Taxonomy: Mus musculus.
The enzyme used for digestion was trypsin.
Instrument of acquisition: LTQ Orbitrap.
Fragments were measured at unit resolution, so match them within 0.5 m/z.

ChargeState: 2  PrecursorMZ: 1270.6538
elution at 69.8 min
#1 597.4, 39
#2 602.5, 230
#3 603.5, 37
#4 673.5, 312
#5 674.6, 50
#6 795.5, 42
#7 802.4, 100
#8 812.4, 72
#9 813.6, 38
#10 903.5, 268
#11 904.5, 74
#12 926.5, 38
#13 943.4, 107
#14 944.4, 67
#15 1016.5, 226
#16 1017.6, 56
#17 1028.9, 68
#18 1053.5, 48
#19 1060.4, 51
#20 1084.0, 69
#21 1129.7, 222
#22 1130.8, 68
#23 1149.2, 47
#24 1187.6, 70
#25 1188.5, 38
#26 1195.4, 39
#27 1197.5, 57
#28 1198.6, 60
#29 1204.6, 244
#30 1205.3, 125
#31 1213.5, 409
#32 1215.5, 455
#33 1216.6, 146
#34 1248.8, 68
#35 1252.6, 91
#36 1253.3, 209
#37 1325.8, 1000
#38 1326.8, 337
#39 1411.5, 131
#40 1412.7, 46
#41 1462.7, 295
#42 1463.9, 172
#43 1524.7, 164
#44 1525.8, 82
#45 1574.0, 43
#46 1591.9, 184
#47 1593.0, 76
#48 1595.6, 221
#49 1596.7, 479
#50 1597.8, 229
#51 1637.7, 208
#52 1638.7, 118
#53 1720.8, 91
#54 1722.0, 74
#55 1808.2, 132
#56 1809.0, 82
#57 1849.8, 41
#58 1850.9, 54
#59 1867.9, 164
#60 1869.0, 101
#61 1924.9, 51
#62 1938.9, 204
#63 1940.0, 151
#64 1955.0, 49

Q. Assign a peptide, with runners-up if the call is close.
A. DQLQTFSEEHPVLLTEAPLNPR(+6) - 99%

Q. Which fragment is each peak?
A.
602.5	y5
603.5	y5 isotope
673.5	y6
674.6	y6 isotope
802.4	y7
903.5	y8
1016.5	y9
1017.6	y9 isotope
1060.4	b9-18
1129.7	y10
1130.8	y10 isotope
1149.2	y20^2
1187.6	a10
1197.5	b10-18
1198.6	b10-17
1213.5	y21^2
1215.5	b10
1216.6	b10 isotope
1325.8	y12
1326.8	y12 isotope
1411.5	b12
1412.7	b12 isotope
1462.7	y13
1463.9	y13 isotope
1524.7	b13
1525.8	b13 isotope
1591.9	y14
1593.0	y14 isotope
1637.7	b14
1638.7	b14 isotope
1720.8	y15 or b15-18
1849.8	b16-18
1850.9	b16-17
1867.9	b16
1869.0	b16 isotope
1938.9	b17
1940.0	b17 isotope
1955.0	y17

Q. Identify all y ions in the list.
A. y5, y6, y7, y8, y9, y10, y12, y13, y14, y17, y20 and y21.

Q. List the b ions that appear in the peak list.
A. b10, b12, b13, b14, b16 and b17.

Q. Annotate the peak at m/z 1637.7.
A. m/z 1637.7: b14, the first 14 residues (DQLQTFSEEHPVLL), charge 1+.

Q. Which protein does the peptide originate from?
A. Alpha-centractin (Actr1a, P61164), residues 97 to 118.